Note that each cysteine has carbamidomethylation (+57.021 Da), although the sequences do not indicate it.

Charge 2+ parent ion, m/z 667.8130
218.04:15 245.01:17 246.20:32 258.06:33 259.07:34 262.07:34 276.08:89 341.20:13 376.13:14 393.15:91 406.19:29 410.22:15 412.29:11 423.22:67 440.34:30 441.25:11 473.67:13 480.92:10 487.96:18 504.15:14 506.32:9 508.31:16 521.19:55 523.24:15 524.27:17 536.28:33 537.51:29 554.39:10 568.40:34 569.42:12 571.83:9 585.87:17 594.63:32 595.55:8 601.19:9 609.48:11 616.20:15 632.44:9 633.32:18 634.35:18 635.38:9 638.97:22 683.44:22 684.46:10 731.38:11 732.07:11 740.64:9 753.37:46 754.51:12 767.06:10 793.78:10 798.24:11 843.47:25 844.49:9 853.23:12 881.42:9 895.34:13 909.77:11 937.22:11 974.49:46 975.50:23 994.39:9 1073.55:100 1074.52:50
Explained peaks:
y2	262.07
b3	341.20
a4	412.29
b4-NH3	423.22
b4	440.34
b4 isotope	441.25
b6	568.40
b6 isotope	569.42
b7	683.44
b7 isotope	684.46
b8	843.47
b8 isotope	844.49
y8	895.34
b9	974.49
b9 isotope	975.50
y9	994.39
b10	1073.55
b10 isotope	1074.52
Possible peptides:
* RALVGADCMVNE	99%
Chemical formula: C53H91N17O19S2
Calculated mass: 1333.6119 Da
Share of listed intensity explained: 35%
Backbone bonds with an ion: 7 of 11
Source protein: Translation initiation factor eIF2B subunit gamma (tif223, P56288)
Residues: 353-364
Residues the ladder does not order: R1-L3, G5-A6, N11-E12

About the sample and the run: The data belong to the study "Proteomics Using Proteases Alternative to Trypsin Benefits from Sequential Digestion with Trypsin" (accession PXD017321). Sample source (organism): Schizosaccharomyces pombe OY26. Conditions of this sample: strain: oy26; material: whole cell lysate; extract: in-gel digest with GluC. The digest was prepared with Glu-C. Fragmentation: CID; instrument: LTQ Orbitrap Elite. The fragment scans are low resolution (about ±0.5 m/z).